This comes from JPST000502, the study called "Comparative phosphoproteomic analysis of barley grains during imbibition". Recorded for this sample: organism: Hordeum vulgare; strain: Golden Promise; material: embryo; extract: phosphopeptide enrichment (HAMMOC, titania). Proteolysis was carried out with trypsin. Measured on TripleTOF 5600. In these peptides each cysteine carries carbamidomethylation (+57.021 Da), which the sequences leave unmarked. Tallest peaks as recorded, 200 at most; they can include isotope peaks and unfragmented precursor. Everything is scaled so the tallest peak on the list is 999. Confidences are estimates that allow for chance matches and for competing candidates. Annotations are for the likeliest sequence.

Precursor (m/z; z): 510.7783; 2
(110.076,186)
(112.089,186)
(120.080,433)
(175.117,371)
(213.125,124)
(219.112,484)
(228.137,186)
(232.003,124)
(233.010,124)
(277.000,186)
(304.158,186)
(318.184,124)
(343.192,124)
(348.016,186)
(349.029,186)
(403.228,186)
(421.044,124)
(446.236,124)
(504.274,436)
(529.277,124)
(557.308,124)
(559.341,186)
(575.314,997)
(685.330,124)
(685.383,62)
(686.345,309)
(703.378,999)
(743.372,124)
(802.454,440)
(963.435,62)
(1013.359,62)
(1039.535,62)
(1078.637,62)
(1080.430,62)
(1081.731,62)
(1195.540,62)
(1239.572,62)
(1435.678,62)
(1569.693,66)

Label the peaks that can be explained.
120.080 [immonium F], 175.117 [y1], 219.112 [b2], 304.158 [y2], 318.184 [b3], 403.228 [y3], 446.236 [b4], 504.274 [y4], 557.308 [y5-H2O], 575.314 [y5], 686.345 [y6-NH3], 703.378 [y6], 802.454 [y7]

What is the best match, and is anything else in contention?
AFVQATVER (99%)

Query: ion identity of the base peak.
Identity of m/z 703.378: y6 - the last 6 residues (QATVER), charge 1+.